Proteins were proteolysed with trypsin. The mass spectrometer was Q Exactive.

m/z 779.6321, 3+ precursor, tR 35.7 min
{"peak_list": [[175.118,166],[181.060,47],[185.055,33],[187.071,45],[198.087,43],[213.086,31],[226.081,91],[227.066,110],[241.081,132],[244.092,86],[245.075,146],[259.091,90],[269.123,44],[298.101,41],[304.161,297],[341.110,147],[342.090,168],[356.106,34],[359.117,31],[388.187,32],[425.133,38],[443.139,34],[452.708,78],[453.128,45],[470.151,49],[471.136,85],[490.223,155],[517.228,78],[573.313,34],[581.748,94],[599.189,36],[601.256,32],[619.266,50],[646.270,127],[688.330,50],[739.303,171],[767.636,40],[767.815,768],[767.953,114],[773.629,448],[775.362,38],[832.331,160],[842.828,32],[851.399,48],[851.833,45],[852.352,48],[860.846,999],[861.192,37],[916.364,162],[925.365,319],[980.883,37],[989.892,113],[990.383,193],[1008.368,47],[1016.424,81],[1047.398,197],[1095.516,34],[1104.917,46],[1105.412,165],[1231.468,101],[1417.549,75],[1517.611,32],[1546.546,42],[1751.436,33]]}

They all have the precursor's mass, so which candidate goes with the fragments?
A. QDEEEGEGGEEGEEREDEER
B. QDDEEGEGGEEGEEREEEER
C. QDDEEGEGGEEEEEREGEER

C, QDDEEGEGGEEEEEREGEER. The b and y ions that match come to 5 for A, 14 for B and 20 for C.

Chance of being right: 99%
What each peak is: y1 = 175.118; internal EG = 187.071; b2-18 = 226.081; b2-17 = 227.066; internal EE-18 = 241.081; b2 = 244.092; internal DE = 245.075; internal EE = 259.091; y2 = 304.161; b3-18 = 341.110; b3-17 = 342.090; b3 = 359.117; y6^2 = 388.187; y7^2 = 452.708; b4-18 = 470.151; b4-17 = 471.136; y4 = 490.223; y8^2 = 517.228; y9^2 = 581.748; b5-18 = 599.189; y5-18 = 601.256; y5 = 619.266; y10^2 = 646.270; y12^2 = 739.303; y13^2 = 767.815; precursor-18^3 = 773.629; y6 = 775.362; y14^2 = 832.331; y15-18^2 = 851.833; y15^2 = 860.846; y16-18^2 = 916.364; y16^2 = 925.365; y17-18^2 = 980.883; y17^2 = 989.892; b18-18^2 = 1008.368; y8-17 = 1016.424; y18^2 = 1047.398; y19^2 = 1104.917